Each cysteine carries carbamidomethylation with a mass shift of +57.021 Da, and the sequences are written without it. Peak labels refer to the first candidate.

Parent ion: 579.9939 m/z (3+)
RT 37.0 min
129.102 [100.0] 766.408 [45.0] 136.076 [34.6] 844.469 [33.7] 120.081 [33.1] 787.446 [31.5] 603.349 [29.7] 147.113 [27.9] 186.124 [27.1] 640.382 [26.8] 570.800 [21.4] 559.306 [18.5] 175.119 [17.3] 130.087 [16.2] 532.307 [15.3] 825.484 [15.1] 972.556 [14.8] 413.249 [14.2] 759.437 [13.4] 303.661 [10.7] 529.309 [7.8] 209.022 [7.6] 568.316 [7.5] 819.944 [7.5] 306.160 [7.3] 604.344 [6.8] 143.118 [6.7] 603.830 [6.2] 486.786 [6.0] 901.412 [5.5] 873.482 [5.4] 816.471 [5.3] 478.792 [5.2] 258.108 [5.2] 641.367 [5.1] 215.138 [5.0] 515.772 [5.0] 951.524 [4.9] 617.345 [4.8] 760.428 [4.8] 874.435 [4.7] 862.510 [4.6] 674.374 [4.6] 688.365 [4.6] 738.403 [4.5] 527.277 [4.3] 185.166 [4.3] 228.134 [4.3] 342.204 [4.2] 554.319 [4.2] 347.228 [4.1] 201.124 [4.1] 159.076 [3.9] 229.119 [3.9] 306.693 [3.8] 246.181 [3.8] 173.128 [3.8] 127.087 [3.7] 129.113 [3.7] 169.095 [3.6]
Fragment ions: 147.113 is y1+ | 246.181 is y2+ | 347.228 is y3+ | 532.307 is y5+ | 603.349 is y6+ | 766.408 is y7+ | 951.524 is y9+ | 819.944 is y15++ | 640.382 is b6+ | 787.446 is b7+ | 844.469 is b8+ | 972.556 is b9+ | 486.786 is b9++ | 568.316 is b10++ | 603.830 is b11++ | 130.087 is y1-NH3+ | 559.306 is b10-H2O++ | 129.102 is a2+ | 816.471 is a8+ | 173.128 is internal TV-CO | 186.124 is internal GK | 201.124 is internal TV | 120.081 is imm F | 129.113 is imm R | 136.076 is imm Y
Top hit: VGDRVLFGKYAGQTVK
P(correct): 99%
Mods: none
Matched intensity: 68%
Residues whose order the peaks leave open: G2-L6, G12-Q13

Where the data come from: The sample was obtained from Burkholderia sp. H5.7(2011). Experimental condition: strain: SRS-46; genome: SAMN08567954; material: cells; treatment: uranyl nitrate; dose: 1000 µM uranium; time: 1 day; medium: 4 M medium with 0.04% yeast extract. Proteolysis: trypsin. Mass spectrometer used: Q Exactive.